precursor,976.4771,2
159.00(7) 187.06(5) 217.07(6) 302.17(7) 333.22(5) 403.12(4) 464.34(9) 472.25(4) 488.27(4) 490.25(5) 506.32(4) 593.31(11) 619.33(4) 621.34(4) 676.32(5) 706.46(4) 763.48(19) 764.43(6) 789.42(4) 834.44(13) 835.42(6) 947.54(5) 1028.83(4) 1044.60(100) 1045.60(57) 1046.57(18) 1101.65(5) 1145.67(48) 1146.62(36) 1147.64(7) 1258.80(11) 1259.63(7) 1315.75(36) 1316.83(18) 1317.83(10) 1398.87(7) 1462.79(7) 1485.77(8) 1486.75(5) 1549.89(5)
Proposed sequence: SVDTSM[Oxidation]GLTPLAGLEMGTR
Reliability: high, 99%
Lower-ranked matches: none close
Modified residues: oxidation on M6 | Formula: C80H138N22O30S2 | Theoretical neutral mass: 1950.9391 Da | Precursor mass error: +0.3 ppm | Share of listed intensity explained: 84% | Backbone bonds with an ion: 15 of 18 | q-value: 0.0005 | Measured neutral mass: 1950.940 Da | Residues the ladder does not order: S1-V2, G17-R19
Identified fragments:
159.00(7)[?] 187.06(5)[b2] 217.07(6)[?] 302.17(7)[b3] 333.22(5)[y3] 403.12(4)[b4] 464.34(9)[y4] 472.25(4)[b5-H2O] 488.27(4)[?] 490.25(5)[b5] 506.32(4)[?] 593.31(11)[y5] 619.33(4)[b6-H2O] 621.34(4)[?] 676.32(5)[b7-H2O] 706.46(4)[y6] 763.48(19)[y7] 764.43(6)[y7 iso1] 789.42(4)[b8-H2O] 834.44(13)[y8] 835.42(6)[y8 iso1] 947.54(5)[y9] 1028.83(4)[?] 1044.60(100)[y10] 1045.60(57)[y10 iso1] 1046.57(18)[?] 1101.65(5)[b11-NH3] 1145.67(48)[y11] 1146.62(36)[y11 iso1] 1147.64(7)[?] 1258.80(11)[y12] 1259.63(7)[y12 iso1] 1315.75(36)[y13] 1316.83(18)[y13 iso1] 1317.83(10)[?] 1398.87(7)[?] 1462.79(7)[y14] 1485.77(8)[?] 1486.75(5)[?] 1549.89(5)[y15]

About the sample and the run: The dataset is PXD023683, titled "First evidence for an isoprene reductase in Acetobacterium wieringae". The sample: organism: enrichment culture (Acetobacterium wieringae and Comamonas sp.); material: cells; medium: H2/bicarbonate minimal medium; treatment: isoprene; time: 10 days. Proteins were subjected to digestion with trypsin. Fragment spectra were generated by HCD and measured on Orbitrap Fusion Lumos. The fragment scans are low resolution (about ±0.5 m/z).